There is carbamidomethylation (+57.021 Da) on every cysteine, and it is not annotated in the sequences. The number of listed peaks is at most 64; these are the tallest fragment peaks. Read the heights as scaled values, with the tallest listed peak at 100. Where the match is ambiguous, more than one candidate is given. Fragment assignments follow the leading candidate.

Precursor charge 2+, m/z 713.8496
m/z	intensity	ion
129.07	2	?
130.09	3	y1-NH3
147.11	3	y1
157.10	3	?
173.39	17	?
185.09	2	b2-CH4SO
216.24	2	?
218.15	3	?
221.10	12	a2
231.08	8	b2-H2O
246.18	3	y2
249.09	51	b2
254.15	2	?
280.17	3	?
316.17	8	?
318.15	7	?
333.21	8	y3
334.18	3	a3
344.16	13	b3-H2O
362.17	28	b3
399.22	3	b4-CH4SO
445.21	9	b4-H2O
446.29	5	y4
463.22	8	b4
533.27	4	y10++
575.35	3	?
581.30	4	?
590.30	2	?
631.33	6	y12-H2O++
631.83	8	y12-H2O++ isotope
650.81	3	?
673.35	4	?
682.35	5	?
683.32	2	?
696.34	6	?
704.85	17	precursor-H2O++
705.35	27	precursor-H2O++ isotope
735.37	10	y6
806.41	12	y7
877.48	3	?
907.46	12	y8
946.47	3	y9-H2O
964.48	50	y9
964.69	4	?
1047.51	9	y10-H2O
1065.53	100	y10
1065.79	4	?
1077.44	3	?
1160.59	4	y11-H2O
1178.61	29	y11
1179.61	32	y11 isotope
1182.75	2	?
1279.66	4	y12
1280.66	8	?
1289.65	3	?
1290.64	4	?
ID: M[+15.9949]TITGTACELSVK - 0.99
Error: +0.2 ppm | Explained intensity: 82% | Bonds covered: 11 of 12 | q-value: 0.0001 | Organism: Ferrimicrobium acidiphilum | Measured neutral mass: 1425.685 Da | Order not shown by the fragments: C8-E9

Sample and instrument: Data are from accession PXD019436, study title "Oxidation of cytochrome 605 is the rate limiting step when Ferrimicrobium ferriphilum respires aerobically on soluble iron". organism=Ferrimicrobium acidiphilum DSM 19497. Conditions of this sample: run type: fraction series; strain: DSM 19497; material: cells; fraction: basic reverse phase fraction 08. Digestion enzyme: trypsin. Instrument: Orbitrap Fusion (fragmentation by HCD).